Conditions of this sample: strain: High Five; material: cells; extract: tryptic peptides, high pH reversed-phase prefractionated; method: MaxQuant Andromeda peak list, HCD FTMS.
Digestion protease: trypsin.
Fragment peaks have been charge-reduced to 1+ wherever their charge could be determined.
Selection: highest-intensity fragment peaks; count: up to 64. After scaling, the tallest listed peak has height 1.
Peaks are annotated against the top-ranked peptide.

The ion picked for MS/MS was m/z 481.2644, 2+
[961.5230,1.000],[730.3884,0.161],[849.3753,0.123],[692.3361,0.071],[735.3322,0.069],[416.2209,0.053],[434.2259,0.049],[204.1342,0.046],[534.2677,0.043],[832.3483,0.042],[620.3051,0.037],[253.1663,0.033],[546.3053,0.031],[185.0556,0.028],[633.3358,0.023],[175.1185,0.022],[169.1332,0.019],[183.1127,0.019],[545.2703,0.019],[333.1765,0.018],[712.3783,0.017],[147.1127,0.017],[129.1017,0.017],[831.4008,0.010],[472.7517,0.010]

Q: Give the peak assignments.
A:
175.1185: y1+
416.2209: y4+
545.2703: y5+
692.3361: y6+
546.3053: b4+
730.3884: b6+
831.4008: y7-NH3+
253.1663: b2-NH3+
712.3783: b6-H2O+
472.7517: parent-NH3++
961.5230: parent+

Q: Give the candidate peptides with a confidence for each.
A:
#1 LRFEPSGR | very high